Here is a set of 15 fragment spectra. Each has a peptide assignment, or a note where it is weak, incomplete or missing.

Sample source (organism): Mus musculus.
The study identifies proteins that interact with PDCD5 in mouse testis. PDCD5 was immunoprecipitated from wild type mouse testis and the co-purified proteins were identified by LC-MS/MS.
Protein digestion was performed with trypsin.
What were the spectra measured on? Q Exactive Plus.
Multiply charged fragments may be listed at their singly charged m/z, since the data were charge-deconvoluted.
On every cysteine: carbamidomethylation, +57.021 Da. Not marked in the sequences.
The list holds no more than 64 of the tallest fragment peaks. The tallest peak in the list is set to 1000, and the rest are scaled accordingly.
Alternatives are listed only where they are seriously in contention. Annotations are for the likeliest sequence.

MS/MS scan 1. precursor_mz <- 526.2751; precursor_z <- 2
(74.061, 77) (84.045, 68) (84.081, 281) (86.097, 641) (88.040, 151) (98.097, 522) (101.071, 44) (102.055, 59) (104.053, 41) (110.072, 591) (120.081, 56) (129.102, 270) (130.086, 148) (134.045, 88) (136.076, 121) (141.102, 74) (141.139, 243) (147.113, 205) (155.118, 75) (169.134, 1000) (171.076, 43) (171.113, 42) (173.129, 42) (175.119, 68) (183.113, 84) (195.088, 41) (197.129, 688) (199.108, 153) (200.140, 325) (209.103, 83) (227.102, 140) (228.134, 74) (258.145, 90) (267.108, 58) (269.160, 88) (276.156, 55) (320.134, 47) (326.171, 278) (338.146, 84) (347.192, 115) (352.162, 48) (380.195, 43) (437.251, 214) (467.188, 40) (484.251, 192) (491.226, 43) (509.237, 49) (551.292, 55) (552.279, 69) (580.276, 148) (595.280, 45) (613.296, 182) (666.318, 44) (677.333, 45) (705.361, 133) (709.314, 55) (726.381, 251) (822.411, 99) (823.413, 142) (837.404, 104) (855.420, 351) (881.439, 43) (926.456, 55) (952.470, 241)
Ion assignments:
mz,ion
147.113,y1
276.156,y2
347.192,y3
484.251,y4
613.296,y5
726.381,y6
855.420,y7
926.456,y8
197.129,b2
326.171,b3
705.361,b6
129.102,y1-H2O
130.086,y1-NH3
258.145,y2-H2O
595.280,y5-H2O
837.404,y7-H2O
98.097,a1
169.134,a2
209.103,internal-HA
267.108,internal-EH
320.134,internal-EHA-H2O
338.146,internal-EHA
380.195,internal-IEH
467.188,internal-EHAE
509.237,internal-EIEH
84.045,imm E-H2O
84.081,imm K-NH3
86.097,imm L/I
102.055,imm E
110.072,imm H
Plausible peptides:
#1 [Delta:H(2)C(2)]-VAEIEHAEK (prob. 0.80)

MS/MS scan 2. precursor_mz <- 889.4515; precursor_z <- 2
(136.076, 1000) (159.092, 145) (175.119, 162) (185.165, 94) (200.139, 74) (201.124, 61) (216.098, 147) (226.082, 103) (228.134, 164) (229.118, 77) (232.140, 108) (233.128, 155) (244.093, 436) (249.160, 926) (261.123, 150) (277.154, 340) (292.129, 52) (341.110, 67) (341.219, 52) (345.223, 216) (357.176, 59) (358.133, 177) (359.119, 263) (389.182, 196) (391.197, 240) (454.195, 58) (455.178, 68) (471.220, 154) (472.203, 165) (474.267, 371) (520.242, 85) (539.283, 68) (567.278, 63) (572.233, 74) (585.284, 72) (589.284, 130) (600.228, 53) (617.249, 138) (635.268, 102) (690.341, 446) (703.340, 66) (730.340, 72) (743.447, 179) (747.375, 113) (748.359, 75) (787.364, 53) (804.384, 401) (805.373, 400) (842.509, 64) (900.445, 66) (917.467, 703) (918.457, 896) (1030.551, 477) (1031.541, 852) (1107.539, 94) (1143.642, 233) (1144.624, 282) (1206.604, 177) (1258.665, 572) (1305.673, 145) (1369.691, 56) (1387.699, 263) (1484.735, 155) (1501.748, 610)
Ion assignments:
mz,ion
175.119,y1
232.140,y2
345.223,y3
474.267,y4
690.341,y6
804.384,y7
917.467,y8
1030.551,y9
1143.642,y10
1258.665,y11
1387.699,y12
1501.748,y13
277.154,b2
391.197,b3
520.242,b4
635.268,b5
787.364,y7-NH3
900.445,y8-NH3
1369.691,y12-H2O
1484.735,y13-NH3
617.249,b5-H2O
730.340,b6-H2O
249.160,a2
200.139,internal-IN-CO
201.124,internal-N[Deamidated]L-CO
216.098,internal-NT
226.082,internal-NE-H2O
228.134,internal-IN
229.118,internal-N[Deamidated]L
244.093,internal-NE
341.110,internal-NEN[Deamidated]-H2O
341.219,internal-IIN
357.176,internal-INE
359.119,internal-NEN[Deamidated]
472.203,internal-INEN[Deamidated]
136.076,imm Y
Plausible peptides:
#1 YINEN[Deamidated]LIINTDELGR (prob. 0.98)
Modified residues: deamidation on N5
Chemical formula: C77H124N20O28

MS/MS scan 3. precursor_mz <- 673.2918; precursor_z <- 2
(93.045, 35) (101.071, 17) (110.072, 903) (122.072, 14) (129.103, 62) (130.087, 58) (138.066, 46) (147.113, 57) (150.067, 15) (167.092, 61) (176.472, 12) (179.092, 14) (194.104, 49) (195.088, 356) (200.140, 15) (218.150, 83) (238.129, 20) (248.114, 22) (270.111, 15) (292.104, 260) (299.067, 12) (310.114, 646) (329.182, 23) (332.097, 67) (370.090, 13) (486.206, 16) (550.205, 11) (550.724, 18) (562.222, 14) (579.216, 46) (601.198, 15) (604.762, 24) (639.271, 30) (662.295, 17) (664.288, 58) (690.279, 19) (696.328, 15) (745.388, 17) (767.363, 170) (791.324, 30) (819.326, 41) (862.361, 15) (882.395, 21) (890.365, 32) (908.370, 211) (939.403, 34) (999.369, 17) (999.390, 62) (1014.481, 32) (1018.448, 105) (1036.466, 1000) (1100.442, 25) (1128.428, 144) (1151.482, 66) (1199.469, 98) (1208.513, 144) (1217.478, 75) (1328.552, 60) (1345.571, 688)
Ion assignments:
mz,ion
147.113,y1
218.150,y2
696.328,y6
767.363,y7
882.395,y8
1036.466,y10
1208.513,y12
604.762,y12²⁺
195.088,b2
310.114,b3
579.216,b6
1128.428,b11
1199.469,b12
129.103,y1-H2O
130.087,y1-NH3
200.140,y2-H2O
1018.448,y10-H2O
292.104,b3-H2O
167.092,a2
1100.442,a11
664.288,p-H2O²⁺
1345.571,p
270.111,internal-GDP
101.071,imm Q
110.072,imm H
Plausible peptides:
#1 HGDPGDAAQQEAK with a sodium ion in place of a proton (+21.982 Da) (unlocalised) (prob. 0.90)

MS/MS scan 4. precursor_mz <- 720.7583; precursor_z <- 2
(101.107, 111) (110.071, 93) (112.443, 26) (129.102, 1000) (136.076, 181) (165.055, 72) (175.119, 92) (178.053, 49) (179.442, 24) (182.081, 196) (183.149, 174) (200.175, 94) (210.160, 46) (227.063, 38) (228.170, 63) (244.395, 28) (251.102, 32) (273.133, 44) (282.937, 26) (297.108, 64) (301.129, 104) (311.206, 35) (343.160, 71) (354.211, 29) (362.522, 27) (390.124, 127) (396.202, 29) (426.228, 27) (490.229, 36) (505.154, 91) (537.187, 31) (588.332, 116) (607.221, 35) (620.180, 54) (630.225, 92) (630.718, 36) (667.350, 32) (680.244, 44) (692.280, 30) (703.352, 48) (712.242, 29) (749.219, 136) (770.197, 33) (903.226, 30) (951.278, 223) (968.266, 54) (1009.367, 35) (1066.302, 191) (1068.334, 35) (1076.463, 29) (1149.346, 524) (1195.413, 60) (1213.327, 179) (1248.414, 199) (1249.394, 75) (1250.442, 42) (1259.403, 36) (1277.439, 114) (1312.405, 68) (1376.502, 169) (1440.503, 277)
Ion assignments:
mz,ion
182.081,y1
390.124,y3
505.154,y4
620.180,y5
749.219,y6
951.278,y8
1066.302,y9
1213.327,y10
1312.405,y11
228.170,b2
490.229,b4
692.280,b6
1259.403,b11
630.225,b11²⁺
1149.346,y10-CH4SO
1248.414,y11-CH4SO
210.160,b2-H2O
311.206,b3-CH4SO
101.107,a1
200.175,a2
712.242,p-NH3²⁺
1440.503,p
136.076,imm Y
Plausible peptides:
#1 KVM[Oxidation]DSDEDDADY with a sodium ion in place of a proton (+21.982 Da) (unlocalised) (prob. 0.90)

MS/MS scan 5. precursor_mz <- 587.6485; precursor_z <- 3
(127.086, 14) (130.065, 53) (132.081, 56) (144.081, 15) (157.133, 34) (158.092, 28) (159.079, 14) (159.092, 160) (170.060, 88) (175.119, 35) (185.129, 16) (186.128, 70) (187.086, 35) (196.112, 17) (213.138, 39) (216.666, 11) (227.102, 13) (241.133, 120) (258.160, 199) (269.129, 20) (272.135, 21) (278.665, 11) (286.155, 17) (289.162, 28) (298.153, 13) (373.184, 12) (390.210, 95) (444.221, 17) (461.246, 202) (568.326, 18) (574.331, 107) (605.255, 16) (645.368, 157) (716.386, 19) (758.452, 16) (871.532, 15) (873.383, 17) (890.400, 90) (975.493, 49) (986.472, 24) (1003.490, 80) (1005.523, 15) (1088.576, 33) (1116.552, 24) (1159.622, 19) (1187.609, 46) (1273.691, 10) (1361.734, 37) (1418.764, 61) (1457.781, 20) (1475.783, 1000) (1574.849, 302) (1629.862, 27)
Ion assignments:
mz,ion
175.119,y1
289.162,y3
390.210,y4
461.246,y5
574.331,y6
645.368,y7
758.452,y8
871.532,y9
568.326,y11²⁺
1361.734,y13
1418.764,y14
1475.783,y15
1574.849,y16
286.155,b2
890.400,b8
1003.490,b9
1187.609,b11
158.092,y1-NH3
272.135,y3-NH3
373.184,y4-NH3
444.221,y5-NH3
278.665,y6-H2O²⁺
1457.781,y15-H2O
258.160,a2
975.493,a9
157.133,internal-IA-CO
185.129,internal-IA
227.102,internal-PE
159.092,imm W
Plausible peptides:
#1 WVGGPEIELIAIATGGR with a sodium ion in place of a proton (+21.982 Da); the site is not settled (prob. 0.90)

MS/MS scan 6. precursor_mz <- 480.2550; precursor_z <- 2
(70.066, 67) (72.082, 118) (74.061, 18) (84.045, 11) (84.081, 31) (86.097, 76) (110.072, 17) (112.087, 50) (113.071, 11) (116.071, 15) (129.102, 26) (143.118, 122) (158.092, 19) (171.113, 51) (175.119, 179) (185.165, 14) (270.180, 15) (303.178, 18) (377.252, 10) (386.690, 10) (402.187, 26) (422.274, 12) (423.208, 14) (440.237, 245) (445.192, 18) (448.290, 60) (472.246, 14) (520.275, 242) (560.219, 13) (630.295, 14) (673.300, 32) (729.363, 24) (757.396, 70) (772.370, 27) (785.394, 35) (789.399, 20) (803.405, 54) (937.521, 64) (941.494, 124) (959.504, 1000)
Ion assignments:
mz,ion
175.119,y1
303.178,y3
440.237,y4
789.399,y7
171.113,b2
270.180,b3
520.275,b5
785.394,b8
158.092,y1-NH3
423.208,y4-NH3
560.219,y5-NH3
673.300,y6-NH3
772.370,y7-NH3
386.690,y7-NH3²⁺
143.118,a2
757.396,a8
959.504,p
72.082,imm V
86.097,imm L/I
110.072,imm H
112.087,imm R-NH3
Plausible peptides:
#1 GLVLDHGAR and a sodium ion in place of a proton (+21.982 Da), position not fixed by the fragments (prob. 0.90)

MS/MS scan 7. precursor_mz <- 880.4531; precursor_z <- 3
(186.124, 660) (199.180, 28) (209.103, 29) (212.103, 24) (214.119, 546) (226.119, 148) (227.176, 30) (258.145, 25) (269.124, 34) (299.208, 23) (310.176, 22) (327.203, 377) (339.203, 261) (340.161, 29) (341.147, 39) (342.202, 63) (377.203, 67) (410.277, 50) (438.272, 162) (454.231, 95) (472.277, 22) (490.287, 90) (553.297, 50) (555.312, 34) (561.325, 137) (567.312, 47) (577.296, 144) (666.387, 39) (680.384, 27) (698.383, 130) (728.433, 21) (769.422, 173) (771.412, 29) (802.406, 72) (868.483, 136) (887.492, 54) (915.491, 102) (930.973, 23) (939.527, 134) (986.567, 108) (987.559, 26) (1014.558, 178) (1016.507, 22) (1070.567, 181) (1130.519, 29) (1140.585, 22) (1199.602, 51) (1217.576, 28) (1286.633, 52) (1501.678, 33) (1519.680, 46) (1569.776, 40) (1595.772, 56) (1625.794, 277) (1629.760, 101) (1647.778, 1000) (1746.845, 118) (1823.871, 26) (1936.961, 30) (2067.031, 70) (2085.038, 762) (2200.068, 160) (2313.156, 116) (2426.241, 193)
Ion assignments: -
Plausible peptides: none found

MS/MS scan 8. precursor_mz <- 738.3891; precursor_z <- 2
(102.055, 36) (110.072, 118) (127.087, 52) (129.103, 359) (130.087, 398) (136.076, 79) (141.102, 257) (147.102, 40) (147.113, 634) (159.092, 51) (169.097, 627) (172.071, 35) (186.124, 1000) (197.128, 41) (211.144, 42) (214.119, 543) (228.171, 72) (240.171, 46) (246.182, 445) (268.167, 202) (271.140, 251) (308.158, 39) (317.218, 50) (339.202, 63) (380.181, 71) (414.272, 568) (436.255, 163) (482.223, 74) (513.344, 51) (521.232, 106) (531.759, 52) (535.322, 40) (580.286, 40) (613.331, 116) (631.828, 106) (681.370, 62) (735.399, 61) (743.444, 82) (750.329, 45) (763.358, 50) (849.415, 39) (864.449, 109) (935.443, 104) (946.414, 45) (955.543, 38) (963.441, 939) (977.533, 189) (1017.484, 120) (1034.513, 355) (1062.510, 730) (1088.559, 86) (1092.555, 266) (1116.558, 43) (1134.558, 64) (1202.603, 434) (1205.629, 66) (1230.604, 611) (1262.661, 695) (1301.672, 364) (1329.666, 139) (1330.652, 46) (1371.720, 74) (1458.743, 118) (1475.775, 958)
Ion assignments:
mz,ion
147.113,y1
246.182,y2
317.218,y3
414.272,y4
513.344,y5
735.399,y7
864.449,y8
977.533,y9
1092.555,y10
1262.661,y12
631.828,y12²⁺
681.370,y13²⁺
214.119,b2
271.140,b3
963.441,b9
1062.510,b10
1230.604,b12
1329.666,b13
129.103,y1-H2O
130.087,y1-NH3
228.171,y2-H2O
482.223,b5-NH3
946.414,b9-NH3
186.124,a2
935.443,a9
1034.513,a10
1202.603,a12
1301.672,a13
1475.775,p
141.102,internal-PA-CO
169.097,internal-PA
197.128,internal-VP
268.167,internal-VPA
102.055,imm E
Plausible peptides:
#1 NVGLDIEAEVPAVK + a sodium ion in place of a proton (+21.982 Da) (site open) (prob. 0.90)

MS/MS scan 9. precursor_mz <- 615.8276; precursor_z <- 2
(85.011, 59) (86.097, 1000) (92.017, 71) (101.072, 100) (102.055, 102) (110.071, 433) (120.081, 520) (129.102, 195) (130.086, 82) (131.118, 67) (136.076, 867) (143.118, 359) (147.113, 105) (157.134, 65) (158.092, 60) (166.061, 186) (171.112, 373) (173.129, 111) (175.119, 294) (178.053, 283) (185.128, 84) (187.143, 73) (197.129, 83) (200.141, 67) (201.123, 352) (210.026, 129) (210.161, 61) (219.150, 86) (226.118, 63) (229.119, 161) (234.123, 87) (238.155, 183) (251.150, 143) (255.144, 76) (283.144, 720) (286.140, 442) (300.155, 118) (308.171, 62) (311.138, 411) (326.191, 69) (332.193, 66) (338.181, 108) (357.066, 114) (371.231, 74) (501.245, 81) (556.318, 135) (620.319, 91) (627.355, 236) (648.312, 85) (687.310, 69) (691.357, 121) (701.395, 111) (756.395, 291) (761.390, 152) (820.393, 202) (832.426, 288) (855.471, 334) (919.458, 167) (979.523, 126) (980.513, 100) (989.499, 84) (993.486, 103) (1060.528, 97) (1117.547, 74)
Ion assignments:
mz,ion
147.113,y1
332.193,y3
648.312,y5
761.390,y6
832.426,y7
1060.528,y9
171.112,b2
286.140,b3
129.102,y1-H2O
130.086,y1-NH3
143.118,a2
300.155,internal-ADI
338.181,internal-ALH[Oxidation]
501.245,internal-ALH[Oxidation]Y
86.097,imm L/I
110.071,imm H
136.076,imm Y
Plausible peptides:
#1 VADIALH[Oxidation]YANK (prob. 0.75)

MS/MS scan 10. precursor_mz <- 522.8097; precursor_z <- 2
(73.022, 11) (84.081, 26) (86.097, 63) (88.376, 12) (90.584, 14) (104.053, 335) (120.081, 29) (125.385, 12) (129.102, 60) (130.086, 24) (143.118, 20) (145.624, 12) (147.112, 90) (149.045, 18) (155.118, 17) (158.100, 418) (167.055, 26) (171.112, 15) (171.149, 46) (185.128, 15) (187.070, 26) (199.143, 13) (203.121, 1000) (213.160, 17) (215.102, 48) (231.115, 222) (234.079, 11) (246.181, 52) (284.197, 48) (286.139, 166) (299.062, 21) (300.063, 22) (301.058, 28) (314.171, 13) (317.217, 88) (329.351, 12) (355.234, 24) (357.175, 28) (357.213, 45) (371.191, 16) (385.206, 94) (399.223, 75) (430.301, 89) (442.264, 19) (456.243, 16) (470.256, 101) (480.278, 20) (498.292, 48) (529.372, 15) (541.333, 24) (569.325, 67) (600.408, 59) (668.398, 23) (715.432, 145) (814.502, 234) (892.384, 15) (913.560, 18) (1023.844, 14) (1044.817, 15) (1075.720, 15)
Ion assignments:
mz,ion
147.112,y1
246.181,y2
317.217,y3
430.301,y4
529.372,y5
600.408,y6
715.432,y7
814.502,y8
913.560,y9
231.115,b2
129.102,y1-H2O
130.086,y1-NH3
203.121,a2
143.118,internal-AV-CO
171.112,internal-AV
171.149,internal-VV-CO
185.128,internal-LA
187.070,internal-DA
199.143,internal-VV
213.160,internal-VL
215.102,internal-VD
284.197,internal-AVL
286.139,internal-VDA
314.171,internal-VVD
355.234,internal-AVLA
385.206,internal-VVDA
399.223,internal-DAVL
84.081,imm K-NH3
86.097,imm L/I
104.053,imm M
Plausible peptides:
#1 MVVDAVLAVK (prob. 0.99)
Modified residues: none
Chemical formula: C47H85N11O13S

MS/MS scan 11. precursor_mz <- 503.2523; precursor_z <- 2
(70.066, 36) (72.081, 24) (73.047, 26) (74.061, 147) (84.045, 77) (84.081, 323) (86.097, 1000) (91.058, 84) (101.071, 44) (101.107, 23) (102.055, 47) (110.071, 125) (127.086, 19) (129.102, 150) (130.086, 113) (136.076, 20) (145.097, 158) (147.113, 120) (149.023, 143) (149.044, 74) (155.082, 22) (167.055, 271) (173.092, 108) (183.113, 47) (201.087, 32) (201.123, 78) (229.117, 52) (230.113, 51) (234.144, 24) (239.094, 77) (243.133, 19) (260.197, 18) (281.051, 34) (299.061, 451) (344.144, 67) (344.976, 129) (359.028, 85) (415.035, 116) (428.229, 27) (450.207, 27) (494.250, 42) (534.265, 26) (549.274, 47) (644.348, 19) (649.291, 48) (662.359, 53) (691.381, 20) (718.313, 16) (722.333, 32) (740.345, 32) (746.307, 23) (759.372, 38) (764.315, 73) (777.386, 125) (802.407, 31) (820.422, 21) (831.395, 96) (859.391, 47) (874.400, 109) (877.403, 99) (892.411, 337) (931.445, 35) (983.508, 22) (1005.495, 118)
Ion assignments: -
Plausible peptides: unidentified

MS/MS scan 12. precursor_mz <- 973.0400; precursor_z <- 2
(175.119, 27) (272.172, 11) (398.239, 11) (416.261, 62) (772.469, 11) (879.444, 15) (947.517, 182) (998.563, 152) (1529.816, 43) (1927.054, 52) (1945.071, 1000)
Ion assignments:
mz,ion
175.119,y1
416.261,y3
772.469,y6
998.563,y8
398.239,b4
947.517,b9
1529.816,b14
1945.071,p
Plausible peptides:
#1 LGVQVVITDPEKLDQIR with a sodium ion in place of a proton (+21.982 Da); the site is not settled (prob. 0.40)

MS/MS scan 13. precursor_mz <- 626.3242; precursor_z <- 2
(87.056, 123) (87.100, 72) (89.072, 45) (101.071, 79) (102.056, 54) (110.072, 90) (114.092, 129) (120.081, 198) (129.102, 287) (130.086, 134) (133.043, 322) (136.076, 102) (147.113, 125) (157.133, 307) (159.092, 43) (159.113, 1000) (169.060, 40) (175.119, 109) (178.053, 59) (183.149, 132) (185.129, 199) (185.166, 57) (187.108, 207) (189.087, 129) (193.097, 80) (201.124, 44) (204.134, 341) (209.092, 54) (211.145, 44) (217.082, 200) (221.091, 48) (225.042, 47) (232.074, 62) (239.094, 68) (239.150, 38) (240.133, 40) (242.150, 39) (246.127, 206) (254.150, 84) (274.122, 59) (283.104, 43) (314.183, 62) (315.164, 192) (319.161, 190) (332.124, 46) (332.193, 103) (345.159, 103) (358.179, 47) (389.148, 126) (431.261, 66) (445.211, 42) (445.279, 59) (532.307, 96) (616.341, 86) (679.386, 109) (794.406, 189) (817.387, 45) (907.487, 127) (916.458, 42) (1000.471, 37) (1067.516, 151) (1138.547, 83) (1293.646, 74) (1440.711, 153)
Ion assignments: -
Plausible peptides: unassigned

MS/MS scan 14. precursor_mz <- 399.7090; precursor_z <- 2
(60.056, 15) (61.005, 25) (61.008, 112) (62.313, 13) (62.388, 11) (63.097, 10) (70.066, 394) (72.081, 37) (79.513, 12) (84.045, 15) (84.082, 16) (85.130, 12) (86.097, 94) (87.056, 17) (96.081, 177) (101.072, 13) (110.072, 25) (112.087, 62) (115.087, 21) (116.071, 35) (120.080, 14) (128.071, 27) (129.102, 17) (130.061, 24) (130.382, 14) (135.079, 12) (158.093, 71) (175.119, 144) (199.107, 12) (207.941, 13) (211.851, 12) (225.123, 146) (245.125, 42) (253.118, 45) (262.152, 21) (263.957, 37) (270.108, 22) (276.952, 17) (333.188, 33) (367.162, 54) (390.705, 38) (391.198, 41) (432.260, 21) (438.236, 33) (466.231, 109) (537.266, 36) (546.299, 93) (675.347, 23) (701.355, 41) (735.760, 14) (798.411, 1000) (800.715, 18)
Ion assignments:
mz,ion
175.119,y1
262.152,y2
333.188,y3
432.260,y4
546.299,y5
675.347,y6
253.118,b2
367.162,b3
466.231,b4
537.266,b5
158.093,y1-NH3
245.125,y2-NH3
96.081,a1
225.123,a2
438.236,a4
390.705,p-H2O²⁺
391.198,p-NH3²⁺
798.411,p
70.066,imm P
72.081,imm V
84.045,imm E-H2O
87.056,imm N
112.087,imm R-NH3
Plausible peptides:
#1 [Delta:H(2)C(2)]-PENVASR (prob. 0.90)
Modified residues: an acetaldehyde adduct on the N-terminus

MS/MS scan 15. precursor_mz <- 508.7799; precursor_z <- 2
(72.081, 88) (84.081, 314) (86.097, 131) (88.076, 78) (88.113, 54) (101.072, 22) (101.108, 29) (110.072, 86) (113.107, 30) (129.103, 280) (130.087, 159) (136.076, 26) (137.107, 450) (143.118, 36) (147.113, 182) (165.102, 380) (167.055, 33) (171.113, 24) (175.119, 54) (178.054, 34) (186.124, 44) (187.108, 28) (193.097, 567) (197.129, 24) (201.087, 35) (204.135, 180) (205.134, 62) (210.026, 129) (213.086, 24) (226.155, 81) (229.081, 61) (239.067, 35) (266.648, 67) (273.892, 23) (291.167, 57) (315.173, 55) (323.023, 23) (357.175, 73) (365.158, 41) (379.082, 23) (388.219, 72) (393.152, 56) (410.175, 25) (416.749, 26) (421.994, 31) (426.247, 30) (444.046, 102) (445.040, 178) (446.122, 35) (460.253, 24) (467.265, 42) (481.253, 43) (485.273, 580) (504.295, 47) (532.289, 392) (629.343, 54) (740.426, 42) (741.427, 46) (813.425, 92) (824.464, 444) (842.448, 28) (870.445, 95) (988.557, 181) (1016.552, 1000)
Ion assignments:
mz,ion
147.113,y1
204.135,y2
532.289,y5
266.648,y5²⁺
357.175,b3
485.273,b4
813.425,b7
870.445,b8
129.103,y1-H2O
130.087,y1-NH3
186.124,y2-H2O
187.108,y2-NH3
467.265,b4-H2O
842.448,a8
1016.552,p
84.081,imm K-NH3
86.097,imm L/I
101.108,imm K
Plausible peptides:
#1 [Acetyl]-SNIKAAWGK (prob. 0.90)
Modified residues: acetylation on the N-terminus
Chemical formula: C46H73N13O13